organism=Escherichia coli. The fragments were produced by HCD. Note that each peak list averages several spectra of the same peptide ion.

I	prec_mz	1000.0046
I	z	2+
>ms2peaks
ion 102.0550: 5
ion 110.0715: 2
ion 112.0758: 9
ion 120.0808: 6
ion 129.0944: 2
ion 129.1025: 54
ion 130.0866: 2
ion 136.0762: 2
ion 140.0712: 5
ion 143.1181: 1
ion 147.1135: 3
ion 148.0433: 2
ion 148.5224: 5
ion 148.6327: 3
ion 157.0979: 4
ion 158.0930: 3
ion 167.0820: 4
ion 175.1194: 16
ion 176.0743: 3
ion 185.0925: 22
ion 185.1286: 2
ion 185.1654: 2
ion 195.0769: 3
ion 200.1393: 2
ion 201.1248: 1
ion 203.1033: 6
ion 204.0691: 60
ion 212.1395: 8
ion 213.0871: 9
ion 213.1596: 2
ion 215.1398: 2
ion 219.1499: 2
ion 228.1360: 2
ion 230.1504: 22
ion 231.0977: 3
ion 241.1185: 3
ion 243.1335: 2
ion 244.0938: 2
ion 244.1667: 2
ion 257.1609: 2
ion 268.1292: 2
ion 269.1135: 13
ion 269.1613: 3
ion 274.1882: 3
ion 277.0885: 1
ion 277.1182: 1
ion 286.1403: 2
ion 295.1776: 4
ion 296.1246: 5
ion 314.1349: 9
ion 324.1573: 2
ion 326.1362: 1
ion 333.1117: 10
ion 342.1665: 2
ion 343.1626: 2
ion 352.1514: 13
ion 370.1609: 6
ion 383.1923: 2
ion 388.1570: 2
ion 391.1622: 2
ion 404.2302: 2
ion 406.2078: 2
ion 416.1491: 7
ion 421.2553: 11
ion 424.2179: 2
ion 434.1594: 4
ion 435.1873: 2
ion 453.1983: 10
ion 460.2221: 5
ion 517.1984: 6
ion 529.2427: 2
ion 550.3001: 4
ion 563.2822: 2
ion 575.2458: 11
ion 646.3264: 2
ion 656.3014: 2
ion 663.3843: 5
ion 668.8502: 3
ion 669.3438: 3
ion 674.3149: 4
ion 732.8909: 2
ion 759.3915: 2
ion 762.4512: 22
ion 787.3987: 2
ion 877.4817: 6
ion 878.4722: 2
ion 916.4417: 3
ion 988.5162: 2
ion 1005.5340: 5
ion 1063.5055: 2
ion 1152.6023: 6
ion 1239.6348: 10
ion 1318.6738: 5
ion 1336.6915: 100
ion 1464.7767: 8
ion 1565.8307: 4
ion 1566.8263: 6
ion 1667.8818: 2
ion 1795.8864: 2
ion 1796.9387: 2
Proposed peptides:
* ETT[+203.0794]KPSFQDVLEFVR - uncertain
* ET[+203.0794]TKPSFQDVLEFVR - outside chance
These differ only in where the modification sits.
Protein match: Pole-localizer protein TmaR (tmaR, P0A8M6); Position in protein: 2-16; Taxon: Escherichia coli
Peak annotations, taking the likeliest candidate: {"a1": 102.0550, "immonium F": 120.0808, "y1-NH3": 158.0930, "y1": 175.1194, "a2": 203.1033, "b2-H2O": 213.0871, "b2": 231.0977, "y2-NH3": 257.1609, "y2": 274.1882, "QDV internal": 343.1626, "FQD internal": 391.1622, "y3-NH3": 404.2302, "y3": 421.2553, "PSFQ internal": 460.2221, "y4": 550.3001, "PSFQD internal": 575.2458, "y5": 663.3843, "y11²⁺": 668.8502, "y11²⁺+i": 669.3438, "PSFQDV internal": 674.3149, "y12²⁺": 732.8909, "y6": 762.4512, "y7": 877.4817, "y7+i": 878.4722, "y8-NH3": 988.5162, "y8": 1005.5340, "y9": 1152.6023, "y10": 1239.6348, "y11-H2O": 1318.6738, "y11": 1336.6915, "y12": 1464.7767}